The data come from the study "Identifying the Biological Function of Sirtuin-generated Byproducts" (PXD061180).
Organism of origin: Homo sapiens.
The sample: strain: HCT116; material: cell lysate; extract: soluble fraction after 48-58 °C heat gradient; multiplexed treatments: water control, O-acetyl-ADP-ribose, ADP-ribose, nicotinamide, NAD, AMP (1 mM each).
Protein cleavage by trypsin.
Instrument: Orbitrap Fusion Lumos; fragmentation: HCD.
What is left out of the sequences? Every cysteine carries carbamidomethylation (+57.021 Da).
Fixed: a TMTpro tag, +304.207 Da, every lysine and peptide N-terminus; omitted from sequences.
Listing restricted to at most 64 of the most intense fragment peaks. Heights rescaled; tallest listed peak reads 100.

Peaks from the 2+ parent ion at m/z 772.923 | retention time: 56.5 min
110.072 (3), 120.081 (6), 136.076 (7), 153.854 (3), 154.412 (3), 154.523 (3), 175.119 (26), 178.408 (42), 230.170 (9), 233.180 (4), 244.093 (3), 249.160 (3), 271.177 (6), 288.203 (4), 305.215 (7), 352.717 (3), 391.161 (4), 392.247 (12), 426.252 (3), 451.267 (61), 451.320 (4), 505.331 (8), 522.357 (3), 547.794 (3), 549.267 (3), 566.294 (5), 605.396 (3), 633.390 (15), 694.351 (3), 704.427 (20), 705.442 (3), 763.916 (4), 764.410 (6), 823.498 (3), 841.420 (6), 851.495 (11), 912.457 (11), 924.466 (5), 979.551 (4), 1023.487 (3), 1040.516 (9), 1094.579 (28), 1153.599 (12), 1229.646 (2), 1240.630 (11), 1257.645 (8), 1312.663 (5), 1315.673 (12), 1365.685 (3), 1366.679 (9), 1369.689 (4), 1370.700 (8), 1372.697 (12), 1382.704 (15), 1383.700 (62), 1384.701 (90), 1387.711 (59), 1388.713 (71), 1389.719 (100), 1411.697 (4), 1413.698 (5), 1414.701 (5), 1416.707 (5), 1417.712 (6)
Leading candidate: SLQAFQDYIR
Probability correct: 99%
Calculated mass: 1543.8319 Da | Matched intensity: 34% | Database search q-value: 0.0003 | From protein: Antiviral innate immune response receptor RIG-I (RIGI, O95786)
Peak identities:
immonium F: 120.08
immonium Y: 136.08
y1: 175.12
y2-NH3: 271.18
y2: 288.20
tag ion: 305.22
FQD internal: 391.16
b1: 392.25
y3: 451.27
b2: 505.33
y4-NH3: 549.27
y4: 566.29
a3: 605.40
b3: 633.39
y5: 694.35
b4: 704.43
prec-H2O(2+): 763.92
prec-NH3(2+): 764.41
a5: 823.50
y6: 841.42
b5: 851.50
y7: 912.46
b6: 979.55
y8-NH3: 1023.49
y8: 1040.52
b7: 1094.58
y9: 1153.60
a8: 1229.65
b8: 1257.65